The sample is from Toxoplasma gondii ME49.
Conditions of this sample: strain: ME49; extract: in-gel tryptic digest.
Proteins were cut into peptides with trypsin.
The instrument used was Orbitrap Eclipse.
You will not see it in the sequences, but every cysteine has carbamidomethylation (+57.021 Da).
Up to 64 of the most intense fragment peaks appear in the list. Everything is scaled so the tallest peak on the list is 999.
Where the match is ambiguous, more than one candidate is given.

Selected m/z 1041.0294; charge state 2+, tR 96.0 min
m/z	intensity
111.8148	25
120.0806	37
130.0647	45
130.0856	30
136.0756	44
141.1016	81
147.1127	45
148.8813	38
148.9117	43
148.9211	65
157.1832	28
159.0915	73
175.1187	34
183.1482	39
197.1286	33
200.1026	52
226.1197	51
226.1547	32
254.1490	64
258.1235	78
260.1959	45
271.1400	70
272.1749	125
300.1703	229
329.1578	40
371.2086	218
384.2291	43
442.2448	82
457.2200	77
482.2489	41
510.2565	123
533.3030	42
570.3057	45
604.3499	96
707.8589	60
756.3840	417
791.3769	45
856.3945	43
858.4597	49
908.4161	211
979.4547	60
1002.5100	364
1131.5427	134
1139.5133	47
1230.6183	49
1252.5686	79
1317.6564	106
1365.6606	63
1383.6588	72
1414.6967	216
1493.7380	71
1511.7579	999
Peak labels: y13 1511.7579; y13 2+ 756.3840; y8 1002.5100; b2 300.1703; b3 371.2086; y12 1414.6967; y9 1131.5427; a2 272.1749; int. PPSVE 510.2565; y11 1317.6564; y5 604.3499; b4 442.2448; int. WA 258.1235; int. WAAQ 457.2200; immonium W 159.0915; y13-H2O 1493.7380; int. AAQ 271.1400; y12 2+ 707.8589; int. AQ 200.1026; int. QP 226.1197; y10 1230.6183; b5 570.3057; y1 147.1127; y2 260.1959; y1-NH3 130.0856
Candidate peptides:
#1 IWAAQPPSVEPWDACILK [0.99]
Calculated mass: 2080.0452 Da
Precursor error: -0.4 ppm
Explained intensity: 73%
Bond coverage: 12 of 17
Source protein: Pre-mRNA processing factor PRP3 (TGME49_219790, S8EQT4)
Neutral mass: 2080.044 Da
Residues whose order the peaks leave open: I1-W2, P11-D13, A14-I16